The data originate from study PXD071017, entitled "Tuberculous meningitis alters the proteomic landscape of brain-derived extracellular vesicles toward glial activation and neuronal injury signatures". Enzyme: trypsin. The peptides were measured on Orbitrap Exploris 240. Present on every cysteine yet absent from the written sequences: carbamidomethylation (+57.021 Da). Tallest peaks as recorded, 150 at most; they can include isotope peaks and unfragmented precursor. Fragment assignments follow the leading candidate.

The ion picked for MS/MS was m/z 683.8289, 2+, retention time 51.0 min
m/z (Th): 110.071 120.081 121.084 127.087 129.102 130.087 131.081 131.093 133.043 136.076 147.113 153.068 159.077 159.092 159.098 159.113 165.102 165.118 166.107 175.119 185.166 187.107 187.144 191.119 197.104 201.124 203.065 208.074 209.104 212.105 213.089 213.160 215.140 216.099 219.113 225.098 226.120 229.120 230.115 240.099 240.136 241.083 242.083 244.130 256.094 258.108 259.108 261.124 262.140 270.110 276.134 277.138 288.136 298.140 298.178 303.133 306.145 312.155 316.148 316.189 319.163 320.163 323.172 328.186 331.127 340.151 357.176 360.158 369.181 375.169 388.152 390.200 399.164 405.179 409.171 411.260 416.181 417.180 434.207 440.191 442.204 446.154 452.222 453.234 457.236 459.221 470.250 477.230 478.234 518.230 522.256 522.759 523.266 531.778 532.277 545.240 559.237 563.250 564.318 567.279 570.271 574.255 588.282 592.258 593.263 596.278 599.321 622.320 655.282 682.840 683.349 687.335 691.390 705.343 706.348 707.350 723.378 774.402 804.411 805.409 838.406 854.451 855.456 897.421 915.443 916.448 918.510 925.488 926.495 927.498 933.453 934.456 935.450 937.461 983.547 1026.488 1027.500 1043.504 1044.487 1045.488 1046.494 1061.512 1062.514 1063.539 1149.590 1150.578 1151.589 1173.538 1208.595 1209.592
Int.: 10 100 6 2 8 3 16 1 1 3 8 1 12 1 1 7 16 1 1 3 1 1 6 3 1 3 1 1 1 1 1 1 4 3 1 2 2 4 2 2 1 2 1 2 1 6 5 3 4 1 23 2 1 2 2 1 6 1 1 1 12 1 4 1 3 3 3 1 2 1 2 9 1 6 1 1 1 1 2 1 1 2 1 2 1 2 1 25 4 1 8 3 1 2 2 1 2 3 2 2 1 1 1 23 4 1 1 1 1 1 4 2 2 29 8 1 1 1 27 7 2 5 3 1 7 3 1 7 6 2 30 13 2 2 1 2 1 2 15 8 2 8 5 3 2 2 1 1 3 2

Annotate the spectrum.
m/z 147.113: y1
m/z 262.140: y2
m/z 319.163: y3
m/z 390.200: y4
m/z 477.230: y5
m/z 592.258: y6
m/z 705.343: y7
m/z 804.411: y8
m/z 933.453: y9
m/z 1061.512: y10
m/z 159.077: b2
m/z 306.145: b3
m/z 434.207: b4
m/z 563.250: b5
m/z 129.102: y1-18
m/z 130.087: y1-17
m/z 244.130: y2-18
m/z 459.221: y5-18
m/z 687.335: y7-18
m/z 915.443: y9-18
m/z 1043.504: y10-18
m/z 1044.487: y10-17
m/z 522.256: y10-18^2
m/z 596.278: y11-17^2
m/z 288.136: b3-18
m/z 417.180: b4-17
m/z 545.240: b5-18
m/z 131.081: a2
m/z 185.166: int. VL-28
m/z 191.119: int. AF-28
m/z 201.124: int. EV-28
m/z 203.065: int. DS
m/z 213.160: int. VL
m/z 216.099: int. SAG
m/z 219.113: int. AF
m/z 229.120: int. EV
m/z 230.115: int. QE-28
m/z 240.099: int. QE-18
m/z 258.108: int. QE
m/z 276.134: int. FQ
m/z 298.140: int. LDS-18
m/z 316.148: int. LDS
m/z 328.186: int. VLD
m/z 331.127: int. DSAG
m/z 357.176: int. QEV
m/z 405.179: int. FQE
m/z 120.081: Imm-F
m/z 121.084: Imm-F iso1
m/z 277.138: int. FQ iso1
m/z 320.163: y3 iso1
m/z 478.234: y5 iso1
m/z 522.759: y10-18^2 iso1
m/z 523.266: y10-18^2 iso2
m/z 593.263: y6 iso1
m/z 706.348: y7 iso1
m/z 707.350: y7 iso2
m/z 805.409: y8 iso1
m/z 916.448: y9-18 iso1
m/z 934.456: y9 iso1
m/z 1045.488: y10-17 iso1
m/z 1046.494: y10-17 iso2
m/z 1062.514: y10 iso1

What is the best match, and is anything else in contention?
SAFQEVLDSAGDK
Est. probability: 99%
Not ruled out: none found
Probable second peptide in the scan: TLTIVDTGIGM(ox)TK [z=2] - b2 215.140, b3 316.189, y4 452.222, y6 622.320, y9 937.461